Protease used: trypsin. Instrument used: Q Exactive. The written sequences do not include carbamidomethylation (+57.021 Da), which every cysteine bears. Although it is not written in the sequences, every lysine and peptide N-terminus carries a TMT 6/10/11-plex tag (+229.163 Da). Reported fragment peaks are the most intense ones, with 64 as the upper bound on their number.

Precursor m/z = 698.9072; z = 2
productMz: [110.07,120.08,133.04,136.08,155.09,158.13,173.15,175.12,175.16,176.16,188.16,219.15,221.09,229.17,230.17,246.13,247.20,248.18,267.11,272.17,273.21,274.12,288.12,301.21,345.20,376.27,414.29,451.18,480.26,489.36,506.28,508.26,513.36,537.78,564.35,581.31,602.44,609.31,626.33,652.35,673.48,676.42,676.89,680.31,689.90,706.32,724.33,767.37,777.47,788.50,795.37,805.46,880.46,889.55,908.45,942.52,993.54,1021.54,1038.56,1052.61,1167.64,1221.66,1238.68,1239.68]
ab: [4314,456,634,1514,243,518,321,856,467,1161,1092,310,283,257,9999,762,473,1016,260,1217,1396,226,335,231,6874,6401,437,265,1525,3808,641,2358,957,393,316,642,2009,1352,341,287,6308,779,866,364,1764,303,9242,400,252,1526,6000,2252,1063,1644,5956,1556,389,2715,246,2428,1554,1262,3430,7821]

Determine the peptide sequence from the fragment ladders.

The neutral mass of the precursor (m/z 698.9072, 2+) is 1395.800 Da.

y ions read from the C-terminal end; the starting point is water plus a proton (19.018):
y1 376.27: +357.25 = K(+229.16)
y2 489.36: +113.09 = L/I
y3 602.44: +113.08 = L/I
y4 673.48: +71.04 = A
y5 788.50: +115.02 = D
y6 889.55: +101.05 = T
y7 1052.61: +163.06 = Y
What remains between the final y ion and the whole peptide (MH+)? 344.20 = D with the terminal +229.16

From the N-terminus, the b series, with one proton (1.007) as its origin:
b1 345.20: +344.19 = D with the terminal +229.16
b2 508.26: +163.06 = Y
b3 609.31: +101.05 = T
b4 724.33: +115.02 = D
b5 795.37: +71.04 = A
b6 908.45: +113.08 = L/I
b7 1021.54: +113.09 = L/I
Remaining mass between the last b ion and MH+ - H2O: 357.26 = K(+229.16)

The peptide assignment is DYTDALLK, for which the calculated mass is 1395.802 Da. The mass differences alone cannot distinguish L from I.

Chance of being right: 0.99
Assignments:
ion	m/z
tag ion	230.17
b4	724.33
b1	345.20
y1	376.27
y4	673.48
b5	795.37
b6	908.45
y2	489.36
b7	1021.54
y7	1052.61
b2	508.26
y3	602.44
p-H2O^2	689.90
y6	889.55
y5	788.50
a2	480.26
imm(Y)	136.08
b3	609.31
a6	880.46
a3	581.31
a5	767.37
a7	993.54
int(TDA)	288.12
b4-H2O	706.32
int(YTDA)	451.18